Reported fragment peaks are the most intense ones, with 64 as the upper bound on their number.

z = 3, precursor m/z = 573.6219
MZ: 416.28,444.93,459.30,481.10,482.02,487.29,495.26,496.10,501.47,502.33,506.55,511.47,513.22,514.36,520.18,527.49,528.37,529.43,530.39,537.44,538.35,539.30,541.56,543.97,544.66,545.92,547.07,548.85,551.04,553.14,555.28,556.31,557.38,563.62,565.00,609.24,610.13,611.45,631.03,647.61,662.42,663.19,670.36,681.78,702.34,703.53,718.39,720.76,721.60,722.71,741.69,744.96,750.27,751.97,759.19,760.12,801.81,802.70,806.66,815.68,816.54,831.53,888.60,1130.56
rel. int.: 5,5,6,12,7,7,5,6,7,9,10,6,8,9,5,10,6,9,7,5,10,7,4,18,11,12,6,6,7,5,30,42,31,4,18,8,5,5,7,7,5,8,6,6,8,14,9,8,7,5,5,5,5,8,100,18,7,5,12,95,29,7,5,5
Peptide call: TDLEMQIEGLKEELA
Confidence: 99%
Formula: C73H123N17O28S
Calculated mass: 1717.8444 Da
Intensity explained: 39%
Bonds covered: 8 of 14
Observed mass: 1717.844 Da
Specificity: one end was not made by the enzyme
Fragment matches: 444.93 [y8++]; 459.30 [b4]; 481.10 [b8++]; 501.47 [y9++]; 556.31 [y10-H2O++]; 631.03 [y11++]; 702.34 [y6]; 718.39 [b6]; 751.97 [y13++]; 759.19 [b13++ or y7]; 815.68 [b14++]; 1130.56 [b10]

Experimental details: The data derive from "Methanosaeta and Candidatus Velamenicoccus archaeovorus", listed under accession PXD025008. Conditions of this sample: run type: fraction series; organism: Methanosaeta and Candidatus Velamenicoccus archaeovorus (enrichment culture); material: cells; medium: methanogenic medium with limonene as carbon source; fraction: gel slice 01. Cleaved with trypsin. Spectra were recorded on LTQ Orbitrap Velos using CID fragmentation. MS2 resolution: low (0.5 m/z tolerance).